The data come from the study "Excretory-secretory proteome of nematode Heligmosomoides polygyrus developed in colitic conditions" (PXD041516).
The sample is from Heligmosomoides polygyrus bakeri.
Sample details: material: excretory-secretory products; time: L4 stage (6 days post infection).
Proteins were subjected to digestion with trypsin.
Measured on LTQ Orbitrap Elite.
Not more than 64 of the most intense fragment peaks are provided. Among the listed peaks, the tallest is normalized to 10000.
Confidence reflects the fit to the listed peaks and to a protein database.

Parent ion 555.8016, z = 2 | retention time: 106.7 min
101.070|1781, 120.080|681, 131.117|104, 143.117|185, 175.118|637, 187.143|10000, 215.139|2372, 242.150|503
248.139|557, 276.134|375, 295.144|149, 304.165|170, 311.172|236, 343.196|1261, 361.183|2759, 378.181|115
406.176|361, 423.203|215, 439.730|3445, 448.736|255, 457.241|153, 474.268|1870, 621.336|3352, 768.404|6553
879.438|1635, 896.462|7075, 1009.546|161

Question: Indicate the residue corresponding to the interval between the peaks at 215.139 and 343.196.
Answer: Observed 128.057, residue mass 128.059, matched to glutamine (Q).

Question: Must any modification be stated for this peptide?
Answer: Negative.

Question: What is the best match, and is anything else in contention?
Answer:
- TLQFFIGER - 99%

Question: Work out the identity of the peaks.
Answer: 101.07 = Q immonium, 120.08 = F immonium, 175.12 = y1, 187.14 = a2, 215.14 = b2, 242.15 = internal LQ, 248.14 = internal QF-CO, 276.13 = internal QF, 295.14 = internal FF, 304.17 = y2, 311.17 = y5++, 343.20 = b3, 361.18 = y3, 423.20 = internal QFF, 439.73 = y7-H2O++, 448.74 = y7++, 457.24 = y4-NH3, 474.27 = y4, 621.34 = y5, 768.40 = y6, 879.44 = y7-NH3, 896.46 = y7, 1009.55 = y8

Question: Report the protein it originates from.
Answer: Large ribosomal subunit protein uL10 (HPBE_LOCUS182, A0A183F257), residues 465 to 473; number of other genes with the same peptide: 1.